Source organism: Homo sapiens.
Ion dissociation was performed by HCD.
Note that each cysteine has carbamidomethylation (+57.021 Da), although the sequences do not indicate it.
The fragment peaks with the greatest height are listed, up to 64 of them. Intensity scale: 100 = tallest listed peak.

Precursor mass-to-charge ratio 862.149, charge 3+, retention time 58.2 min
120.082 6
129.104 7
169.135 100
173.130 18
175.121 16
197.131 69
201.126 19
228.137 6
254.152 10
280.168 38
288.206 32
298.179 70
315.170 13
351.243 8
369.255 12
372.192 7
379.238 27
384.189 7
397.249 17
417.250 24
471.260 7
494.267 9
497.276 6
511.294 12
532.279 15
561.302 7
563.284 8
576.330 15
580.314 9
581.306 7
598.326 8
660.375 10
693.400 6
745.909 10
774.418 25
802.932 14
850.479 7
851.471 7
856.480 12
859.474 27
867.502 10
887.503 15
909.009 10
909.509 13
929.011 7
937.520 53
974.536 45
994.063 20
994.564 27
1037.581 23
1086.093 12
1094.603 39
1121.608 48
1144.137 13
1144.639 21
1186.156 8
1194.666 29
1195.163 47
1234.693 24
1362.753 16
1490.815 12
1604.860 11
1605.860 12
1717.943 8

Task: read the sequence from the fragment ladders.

Precursor at m/z 862.149 and 3+, hence neutral mass 2583.425 Da.

Here is the y series, read from the C-terminus and starting from water plus a proton (19.018):
y1 175.121: +156.103 = R
y2 288.206: +113.085 = L/I
y3 417.250: +129.044 = E
y4 532.279: +115.029 = D
y5 660.375: +128.096 = K
y6 774.418: +114.043 = N
y7 887.503: +113.085 = L/I
y8 974.536: +87.033 = S
y9 1121.608: +147.072 = F
y10 1234.693: +113.085 = L/I
y11 1362.753: +128.060 = Q
y 1490.815: +128.062 = possibly Q, or A + G (order not shown)
y 1604.860: +114.045 = N
y 1717.943: +113.083 = L/I
Gap from the last y ion to MH+: 866.49 = a gap (residues unknown)

Take a proton (1.007) as the start and read the b series from the N-terminus:
b2 197.131: +196.124 = possibly P + V (order not shown)
b3 298.179: +101.048 = T
b4 397.249: +99.070 = V
b5 511.294: +114.045 = N
b6 598.326: +87.032 = S
b 867.502: +269.176 = possibly L/I + R (order not shown)

Reading, N- to C-terminus: {196.124}TVNS{269.176}LN{128.062}QLFSLNKDELR (unresolved stretches are given as masses). Leu and Ile weigh the same, so both are written L.

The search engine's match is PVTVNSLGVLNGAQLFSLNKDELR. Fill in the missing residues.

- PV: calculated 196.121, observed 196.124
- LGV: calculated 269.174, observed 269.176
- GA: calculated 128.059, observed 128.062
The whole peptide comes to 2583.402 Da, against 2583.425 measured.

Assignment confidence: 0.99
Fragment annotation: [(169.135, "a2"), (298.179, "b3"), (197.131, "b2"), (937.520, "y17++"), (1121.608, "y9"), (1195.163, "y22++ M+1"), (974.536, "y8"), (1094.603, "y20++"), (280.168, "b3-H2O"), (288.206, "y2"), (1194.666, "y22++"), (379.238, "b4-H2O"), (994.564, "y18++ M+1"), (859.474, "y15++"), (774.418, "y6"), (1234.693, "y10"), (417.250, "y3"), (1037.581, "y19++"), (1144.639, "y21++ M+1"), (994.063, "y18++"), (201.126, "internal VT"), (173.130, "internal VT-CO"), (397.249, "b4"), (1362.753, "y11"), (175.121, "y1"), (887.503, "y7"), (532.279, "y4"), (802.932, "y14++"), (1144.137, "y21++"), (315.170, "internal TVN"), (909.509, "y16++ M+1"), (1605.860, "y14 M+1"), (511.294, "b5"), (1490.815, "y13"), (856.480, "p-NH3+++"), (1086.093, "y20-NH3++"), (369.255, "a4"), (1604.860, "y14"), (660.375, "y5"), (909.009, "y16++"), (745.909, "y13++"), (867.502, "b9"), (580.314, "b6-H2O"), (494.267, "b5-NH3"), (1717.943, "y15"), (598.326, "b6"), (1186.156, "y22-NH3++"), (929.011, "y17-NH3++"), (471.260, "internal LNKD"), (561.302, "y9++"), (372.192, "internal NSLG"), (850.479, "b9-NH3"), (693.400, "b7-H2O"), (120.082, "imm F"), (228.137, "internal LN")]